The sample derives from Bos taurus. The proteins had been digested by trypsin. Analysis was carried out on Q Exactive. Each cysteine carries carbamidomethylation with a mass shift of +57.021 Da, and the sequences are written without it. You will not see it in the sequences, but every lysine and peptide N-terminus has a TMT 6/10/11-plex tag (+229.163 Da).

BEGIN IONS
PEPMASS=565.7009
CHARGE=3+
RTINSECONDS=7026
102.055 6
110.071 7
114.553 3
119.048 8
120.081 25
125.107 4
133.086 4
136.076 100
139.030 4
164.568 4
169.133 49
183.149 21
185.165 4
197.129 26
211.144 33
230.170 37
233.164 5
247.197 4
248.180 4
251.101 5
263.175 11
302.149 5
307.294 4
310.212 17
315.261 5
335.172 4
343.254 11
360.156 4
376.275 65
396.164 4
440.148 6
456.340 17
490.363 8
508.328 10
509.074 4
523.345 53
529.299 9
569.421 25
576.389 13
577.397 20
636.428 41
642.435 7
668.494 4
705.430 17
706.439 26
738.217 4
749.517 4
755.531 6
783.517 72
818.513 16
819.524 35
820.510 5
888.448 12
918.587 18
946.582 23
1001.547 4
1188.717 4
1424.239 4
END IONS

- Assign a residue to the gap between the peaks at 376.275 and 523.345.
  The difference is 147.070, which corresponds to phenylalanine (F), residue mass 147.068.

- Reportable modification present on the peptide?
  The answer is no.

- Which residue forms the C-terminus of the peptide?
  K (lysine).

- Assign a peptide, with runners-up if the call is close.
  LILVDYILFK
Estimated confidence: 99%
Alternatives: none close

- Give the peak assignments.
  120.081 immonium F, 136.076 immonium Y, 230.170 intact tag, 315.261 a1, 343.254 b1, 376.275 y1, 456.340 b2, 523.345 y2, 569.421 b3, 636.428 y3, 668.494 b4, 749.517 y4, 783.517 b5, 918.587 a6, 946.582 b6

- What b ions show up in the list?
  b1, b2, b3, b4, b5 and b6.